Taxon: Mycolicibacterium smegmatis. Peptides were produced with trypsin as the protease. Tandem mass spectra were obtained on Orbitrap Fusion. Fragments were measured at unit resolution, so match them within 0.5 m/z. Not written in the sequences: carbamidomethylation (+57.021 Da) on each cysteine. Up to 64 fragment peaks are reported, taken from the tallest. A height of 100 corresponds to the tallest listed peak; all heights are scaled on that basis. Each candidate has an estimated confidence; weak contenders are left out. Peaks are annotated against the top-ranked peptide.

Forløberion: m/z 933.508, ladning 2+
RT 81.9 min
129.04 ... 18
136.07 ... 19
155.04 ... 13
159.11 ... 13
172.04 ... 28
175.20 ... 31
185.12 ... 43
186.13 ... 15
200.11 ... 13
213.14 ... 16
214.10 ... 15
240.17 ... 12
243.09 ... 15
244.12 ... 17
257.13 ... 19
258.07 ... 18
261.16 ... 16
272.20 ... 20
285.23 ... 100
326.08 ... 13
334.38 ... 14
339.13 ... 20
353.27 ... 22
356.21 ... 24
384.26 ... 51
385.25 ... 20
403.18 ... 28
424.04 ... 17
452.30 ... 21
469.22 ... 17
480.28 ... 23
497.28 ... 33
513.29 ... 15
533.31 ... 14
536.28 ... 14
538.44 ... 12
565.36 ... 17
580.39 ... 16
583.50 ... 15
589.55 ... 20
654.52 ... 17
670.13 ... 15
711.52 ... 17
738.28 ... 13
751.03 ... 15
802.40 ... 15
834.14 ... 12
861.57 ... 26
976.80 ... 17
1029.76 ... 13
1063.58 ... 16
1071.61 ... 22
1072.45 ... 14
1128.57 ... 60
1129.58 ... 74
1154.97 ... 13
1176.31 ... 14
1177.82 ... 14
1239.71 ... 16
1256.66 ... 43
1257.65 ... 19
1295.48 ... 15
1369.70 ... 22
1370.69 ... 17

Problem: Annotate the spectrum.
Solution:
- y1 +R, 175.20
- y3 +LD, 403.18
- y8, 861.57
- y10 +PL, 1071.61
- y10^2+, 536.28
- y11 +G, 1128.57
- y12 +Q, 1256.66
- y13 +L, 1369.70
- b2 +GN, 172.04
- b3 +I, 285.23
- b4 +V, 384.26
- b5 +I, 497.28
- y2-H2O, 272.20
- b2-NH3, 155.04
- b5-NH3, 480.28
- a3, 257.13
- a4, 356.21
- y10 M+1, 1072.45
- y12 M+1, 1257.65
- y13 M+1, 1370.69

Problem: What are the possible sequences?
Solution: GNIVILQGPLGQSGELDR
How sure: confident
Competing matches: none

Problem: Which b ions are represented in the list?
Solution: b2, b3, b4 and b5.

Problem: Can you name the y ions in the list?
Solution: y1, y3, y8, y10, y11, y12 and y13.

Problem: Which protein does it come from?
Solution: D-threitol-binding protein (thpA, A0QYB5), residues 156 to 173.

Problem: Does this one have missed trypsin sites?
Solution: Count: 0.